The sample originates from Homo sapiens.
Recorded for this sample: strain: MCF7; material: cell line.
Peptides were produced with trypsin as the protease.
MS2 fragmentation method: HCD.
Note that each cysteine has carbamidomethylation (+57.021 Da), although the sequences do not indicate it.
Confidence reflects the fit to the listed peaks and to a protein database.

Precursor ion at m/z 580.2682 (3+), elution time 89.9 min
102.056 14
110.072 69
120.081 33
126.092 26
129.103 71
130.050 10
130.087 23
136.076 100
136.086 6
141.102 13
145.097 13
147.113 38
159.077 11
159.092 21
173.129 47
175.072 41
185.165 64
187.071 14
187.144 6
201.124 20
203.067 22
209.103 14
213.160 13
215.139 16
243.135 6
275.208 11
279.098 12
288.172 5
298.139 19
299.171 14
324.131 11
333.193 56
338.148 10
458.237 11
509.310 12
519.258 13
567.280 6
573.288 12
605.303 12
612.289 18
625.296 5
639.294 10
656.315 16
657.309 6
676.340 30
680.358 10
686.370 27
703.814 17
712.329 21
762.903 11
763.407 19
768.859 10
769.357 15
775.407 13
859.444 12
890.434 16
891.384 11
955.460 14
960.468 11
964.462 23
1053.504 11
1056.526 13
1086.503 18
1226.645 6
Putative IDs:
#1 N(+0.98)SIEAHMEAVHADWK: 0.99
PTMs: deamidation on N1
Error: +2.7 ppm
Explained intensity: 43%
Cleavages seen: 9 of 14
From protein: Periplakin (PPL, O60437)
Residues: 289-303
Peak labels:
m/z 102.056: immonium E
m/z 110.072: immonium H
m/z 129.103: y1-H2O
m/z 130.087: y1-NH3
m/z 147.113: y1
m/z 159.092: immonium W
m/z 175.072: a2
m/z 203.067: b2
m/z 298.139: b3-H2O
m/z 324.131: internal HAD
m/z 333.193: y2
m/z 338.148: internal EAH
m/z 519.258: y4
m/z 612.289: y10++
m/z 639.294: y5-NH3
m/z 656.315: y5
m/z 703.814: b13++
m/z 712.329: y12++
m/z 768.859: y13++
m/z 769.357: y13++ 13C
m/z 955.460: y8
m/z 1086.503: y9